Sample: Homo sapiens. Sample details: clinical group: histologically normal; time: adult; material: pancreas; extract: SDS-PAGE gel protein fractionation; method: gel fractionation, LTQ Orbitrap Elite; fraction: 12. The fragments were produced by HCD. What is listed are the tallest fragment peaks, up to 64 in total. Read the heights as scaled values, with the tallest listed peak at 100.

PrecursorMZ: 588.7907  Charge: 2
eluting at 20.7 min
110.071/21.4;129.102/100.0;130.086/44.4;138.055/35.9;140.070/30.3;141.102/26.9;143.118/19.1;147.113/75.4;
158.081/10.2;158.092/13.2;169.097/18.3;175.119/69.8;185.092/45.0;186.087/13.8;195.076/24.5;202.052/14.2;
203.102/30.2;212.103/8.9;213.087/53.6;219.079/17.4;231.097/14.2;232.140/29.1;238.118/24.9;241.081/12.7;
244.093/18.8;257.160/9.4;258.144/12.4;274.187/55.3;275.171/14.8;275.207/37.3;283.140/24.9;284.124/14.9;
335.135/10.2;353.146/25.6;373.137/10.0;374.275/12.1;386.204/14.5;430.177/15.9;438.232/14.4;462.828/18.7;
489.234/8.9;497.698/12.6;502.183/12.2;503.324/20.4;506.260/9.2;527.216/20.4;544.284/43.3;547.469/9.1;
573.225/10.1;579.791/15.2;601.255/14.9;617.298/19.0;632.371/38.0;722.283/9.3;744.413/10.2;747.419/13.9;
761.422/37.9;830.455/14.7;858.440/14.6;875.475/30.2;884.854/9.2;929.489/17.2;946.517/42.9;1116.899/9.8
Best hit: ETANEEEVKK, 99%
Elemental formula: C48H81N13O21
Calculated monoisotopic mass: 1175.5670 Da
Bond coverage: 4 of 9
Taxon: Homo sapiens
Precursor neutral mass: 1175.567 Da
Order taken from the database: E1-T2, A3-E7
Fragment assignments: y1-H2O = 129.102 | y1-NH3 = 130.086 | y1 = 147.113 | a2 = 203.102 | b2-H2O = 213.087 | b2 = 231.097 | y2 = 275.207 | b3-H2O = 284.124 | NEE internal = 373.137 | y3 = 374.275